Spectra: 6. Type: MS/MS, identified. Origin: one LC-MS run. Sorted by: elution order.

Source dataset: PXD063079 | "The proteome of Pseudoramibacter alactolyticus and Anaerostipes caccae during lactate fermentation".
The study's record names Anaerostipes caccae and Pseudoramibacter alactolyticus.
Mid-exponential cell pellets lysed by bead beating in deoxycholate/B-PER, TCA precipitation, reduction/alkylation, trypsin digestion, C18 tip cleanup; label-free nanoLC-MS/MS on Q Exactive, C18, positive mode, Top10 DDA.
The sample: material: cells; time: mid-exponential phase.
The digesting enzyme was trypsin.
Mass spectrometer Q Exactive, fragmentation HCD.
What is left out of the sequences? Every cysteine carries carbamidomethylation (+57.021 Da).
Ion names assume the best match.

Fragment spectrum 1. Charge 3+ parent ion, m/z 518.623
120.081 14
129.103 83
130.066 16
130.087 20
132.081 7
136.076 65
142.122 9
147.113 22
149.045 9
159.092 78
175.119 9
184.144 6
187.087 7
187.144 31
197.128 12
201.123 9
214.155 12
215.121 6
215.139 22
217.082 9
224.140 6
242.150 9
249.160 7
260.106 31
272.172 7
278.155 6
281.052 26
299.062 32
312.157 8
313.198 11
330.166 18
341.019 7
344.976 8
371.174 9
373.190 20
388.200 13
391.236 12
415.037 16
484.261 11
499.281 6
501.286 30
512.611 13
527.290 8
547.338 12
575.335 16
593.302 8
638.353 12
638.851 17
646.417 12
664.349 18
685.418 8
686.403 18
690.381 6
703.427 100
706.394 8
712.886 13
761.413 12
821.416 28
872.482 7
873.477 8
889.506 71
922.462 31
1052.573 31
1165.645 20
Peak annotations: 147.113 (y1 +K), 391.236 (y3 +PF), 547.338 (y4 +R), 703.427 (y6 +GV), 889.506 (y7 +W), 1052.573 (y8 +Y), 1165.645 (y9 +L), 712.886 (y11++ +MQ), 388.200 (b3 +KMQ), 501.286 (b4 +L), 664.349 (b5 +Y), 129.103 (y1-H2O), 130.087 (y1-NH3), 686.403 (y6-NH3), 872.482 (y7-NH3), 638.851 (y10-NH3++), 371.174 (b3-NH3), 484.261 (b4-NH3), 512.611 (precursor-NH3+++), 214.155 (internal-QL-CO), 242.150 (internal-QL), 260.106 (internal-MQ), 313.198 (internal-GVR), 373.190 (internal-MQL), 499.281 (internal-WGVR), 120.081 (imm. F), 136.076 (imm. Y), 159.092 (imm. W)
Match: KMQLYWGVRPFK isolated at M+1
Conf.: high, 99%
Lower-ranked matches: none

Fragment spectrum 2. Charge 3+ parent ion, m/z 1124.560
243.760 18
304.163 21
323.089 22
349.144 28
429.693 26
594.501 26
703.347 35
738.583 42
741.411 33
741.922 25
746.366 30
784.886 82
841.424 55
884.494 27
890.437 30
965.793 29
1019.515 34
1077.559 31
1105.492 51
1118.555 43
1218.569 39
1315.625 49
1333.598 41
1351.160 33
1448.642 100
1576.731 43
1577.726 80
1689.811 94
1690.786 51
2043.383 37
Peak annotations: 304.163 (y2 +ER), 746.366 (y5 +QWQ), 1105.492 (y8 +TEE), 1218.569 (y9 +L), 1333.598 (y10 +D), 1448.642 (y11 +D), 1576.731 (y12 +K), 1689.811 (y13 +L), 1315.625 (y22++), 1351.160 (y23++ +A), 741.411 (b7), 703.347 (b14++), 784.886 (b15++ +Y), 841.424 (b16++ +I), 1019.515 (b19++ +LKD), 429.693 (y6-NH3++), 1118.555 (precursor-NH3+++), 1577.726 (y12 iso1)
Match: IKSFGHAGDGNLHAYILKDDLTEEQWQER isolated at M+1
Conf.: fairly high, 90%
Lower-ranked matches: none

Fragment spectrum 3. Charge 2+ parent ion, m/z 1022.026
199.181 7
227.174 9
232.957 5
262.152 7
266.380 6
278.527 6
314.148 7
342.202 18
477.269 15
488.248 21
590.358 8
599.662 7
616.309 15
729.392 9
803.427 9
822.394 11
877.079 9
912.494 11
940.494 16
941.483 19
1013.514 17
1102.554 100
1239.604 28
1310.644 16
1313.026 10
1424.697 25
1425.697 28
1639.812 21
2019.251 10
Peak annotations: 262.152 (y2 +SR), 488.248 (y4 +PE), 616.309 (y5 +Q), 729.392 (y6 +I), 1102.554 (y9 +PEF), 1239.604 (y10 +H), 1310.644 (y11 +A), 1424.697 (y12 +N), 227.174 (b2 +LI), 342.202 (b3 +D), 803.427 (b7), 940.494 (b8 +H), 199.181 (a2), 912.494 (a8), 1425.697 (y12 iso1)
Match: LIDYINAHPEFIQPESR isolated at M+1
Conf.: high, 99%
Lower-ranked matches: none

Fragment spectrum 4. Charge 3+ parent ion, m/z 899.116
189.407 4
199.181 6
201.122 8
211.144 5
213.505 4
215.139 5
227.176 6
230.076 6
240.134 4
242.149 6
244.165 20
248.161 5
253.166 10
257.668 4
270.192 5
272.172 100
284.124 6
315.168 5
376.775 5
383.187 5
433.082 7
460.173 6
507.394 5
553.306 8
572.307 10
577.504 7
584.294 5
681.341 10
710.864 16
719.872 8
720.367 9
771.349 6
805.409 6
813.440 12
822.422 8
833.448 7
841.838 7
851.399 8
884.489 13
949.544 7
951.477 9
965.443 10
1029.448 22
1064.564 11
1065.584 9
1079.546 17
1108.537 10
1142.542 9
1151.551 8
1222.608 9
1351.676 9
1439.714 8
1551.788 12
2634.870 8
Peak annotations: 272.172 (y2 +PR), 681.341 (y5 +FFD), 1029.448 (y8 +NSM(+15.99)), 1142.542 (y9 +I), 270.192 (b2 +IR), 553.306 (b5 +PGE), 949.544 (b9), 1064.564 (b10 +D), 1351.676 (b13 +SAE), 719.872 (b14++ +S), 1551.788 (b15 +L), 851.399 (y7-CH4SO), 965.443 (y8-CH4SO), 253.166 (b2-NH3), 833.448 (b8-NH3), 710.864 (b14-H2O++), 199.181 (internal-LI-CO), 201.122 (internal-LS), 211.144 (internal-PL), 227.176 (internal-LI), 284.124 (internal-PGE), 315.168 (internal-INS), 720.367 (b14++ iso1)
Match: IRPGEPLSVDSAESLINSM(+15.99)FFDPR isolated at M+2
Conf.: fairly high, 90%
Lower-ranked matches: none

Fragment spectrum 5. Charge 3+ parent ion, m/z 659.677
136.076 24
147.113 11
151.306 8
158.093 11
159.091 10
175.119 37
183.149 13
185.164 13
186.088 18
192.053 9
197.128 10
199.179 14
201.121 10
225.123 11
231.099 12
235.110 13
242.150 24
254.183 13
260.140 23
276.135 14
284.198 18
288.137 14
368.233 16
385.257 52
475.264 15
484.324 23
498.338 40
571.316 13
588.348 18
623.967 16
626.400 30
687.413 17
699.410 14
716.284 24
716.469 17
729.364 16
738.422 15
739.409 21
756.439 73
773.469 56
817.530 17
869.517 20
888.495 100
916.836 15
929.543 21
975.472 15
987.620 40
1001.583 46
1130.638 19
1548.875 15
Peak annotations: 175.119 (y1 +R), 385.257 (y3 +PL), 498.338 (y4 +L), 626.400 (y5 +Q), 773.469 (y6 +F), 888.495 (y7 +D), 1001.583 (y8 +L), 288.137 (b2 +TW), 158.093 (y1-NH3), 368.233 (y3-NH3), 756.439 (y6-NH3), 716.284 (b6-H2O), 260.140 (a2), 242.150 (internal-IQ), 276.135 (internal-FQ), 159.091 (imm. W)
Match: TWQCGTIQLDFQLPLR isolated at M+1
Conf.: high, 98%
Lower-ranked matches: none

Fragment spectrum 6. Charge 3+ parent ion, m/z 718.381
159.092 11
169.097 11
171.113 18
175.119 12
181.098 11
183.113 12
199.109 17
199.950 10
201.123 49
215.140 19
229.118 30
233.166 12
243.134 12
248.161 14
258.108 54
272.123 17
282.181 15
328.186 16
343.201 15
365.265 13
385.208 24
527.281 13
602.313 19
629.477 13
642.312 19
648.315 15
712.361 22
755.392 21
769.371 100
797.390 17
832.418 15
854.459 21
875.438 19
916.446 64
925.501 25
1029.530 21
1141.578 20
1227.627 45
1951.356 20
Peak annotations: 248.161 (y2 +TK), 712.361 (y6), 769.371 (y7 +G), 916.446 (y8 +F), 1029.530 (y9 +L), 1227.627 (y11 +PT), 258.108 (b3 +AAD), 527.281 (b6 +LGV), 642.312 (b7 +D), 755.392 (b8 +I), 854.459 (b9 +V), 925.501 (b10 +A), 169.097 (internal-AP), 171.113 (internal-LG), 181.098 (internal-PT-H2O), 199.109 (internal-PT), 201.123 (internal-DL-CO), 215.140 (internal-TL), 229.118 (internal-DL), 272.123 (internal-GVD), 328.186 (internal-VDI), 385.208 (internal-DLGV)
Match: AADLGVDIVAPTLFGYTEATK isolated at M+1
Conf.: high, 99%
Lower-ranked matches: none